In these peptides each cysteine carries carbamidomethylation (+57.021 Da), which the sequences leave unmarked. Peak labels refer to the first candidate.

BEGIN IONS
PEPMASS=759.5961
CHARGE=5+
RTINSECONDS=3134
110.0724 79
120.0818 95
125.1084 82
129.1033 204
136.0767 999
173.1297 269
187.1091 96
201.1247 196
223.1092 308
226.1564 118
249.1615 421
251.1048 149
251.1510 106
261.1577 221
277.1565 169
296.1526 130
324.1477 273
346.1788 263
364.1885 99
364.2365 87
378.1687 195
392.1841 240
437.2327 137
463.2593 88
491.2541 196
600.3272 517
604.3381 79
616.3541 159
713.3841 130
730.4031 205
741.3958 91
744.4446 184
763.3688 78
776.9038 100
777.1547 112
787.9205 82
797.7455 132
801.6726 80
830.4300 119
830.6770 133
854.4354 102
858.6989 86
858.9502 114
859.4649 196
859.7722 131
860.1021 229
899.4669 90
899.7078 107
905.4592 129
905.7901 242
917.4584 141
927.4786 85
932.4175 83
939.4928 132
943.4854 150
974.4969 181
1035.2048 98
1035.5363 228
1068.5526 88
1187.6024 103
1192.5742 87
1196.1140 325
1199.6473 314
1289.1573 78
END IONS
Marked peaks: 261.1577 -> y3 +GGK | 616.3541 -> y7 | 744.4446 -> y8 +K | 859.4649 -> y9 +D | 974.4969 -> y10 +D | 1199.6473 -> y12 +PK | 600.3272 -> y12(2+) | 730.4031 -> y14(2+) +LF | 787.9205 -> y15(2+) +D | 917.4584 -> y18(2+) +SGD | 1196.1140 -> y23(2+) | 797.7455 -> y23(3+) | 1289.1573 -> y24(2+) +W | 859.7722 -> y24(3+) | 905.4592 -> y25(3+) +H | 1035.2048 -> y28(3+) +YLI | 201.1247 -> b2 +LS | 364.1885 -> b3 +Y | 854.4354 -> b7 | 129.1033 -> y1-H2O | 187.1091 -> y2-NH3 | 1187.6024 -> y23-NH3(2+) | 346.1788 -> b3-H2O | 173.1297 -> a2 | 223.1092 -> internal SY-CO | 226.1564 -> internal PK | 249.1615 -> internal YL-CO | 251.1048 -> internal SY | 251.1510 -> internal IH | 277.1565 -> internal YL | 296.1526 -> internal HW-CO | 324.1477 -> internal HW | 364.2365 -> internal LIH | 378.1687 -> internal DVY | 392.1841 -> internal YLD | 437.2327 -> internal IHW | 491.2541 -> internal YLDV | 110.0724 -> H immonium | 120.0818 -> F immonium | 136.0767 -> Y immonium | 860.1021 -> y24(3+)+i | 905.7901 -> y25(3+)+i | 1035.5363 -> y28(3+)+i
Hits:
1. LSYLDVYLIHWPQGFKSGDDLFPKDDKGNAIGGK: 0.90
Mods: none
Theoretical neutral mass: 3792.9152 Da
Mass error: +7.6 ppm
Intensity explained: 81%
Cleavages seen: 16 of 33
Protein: Aldo-keto reductase family 1 member B10 (AKR1B10, O60218)
Residues: 102-135
Residues the ladder does not order: L1-S2, L4-V6, P12-K16, S17-D19, L21-F22, P23-K24, G28-I31, G32-K34

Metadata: Organism of origin: Homo sapiens. Digestion was done with trypsin. The method of fragmentation was HCD.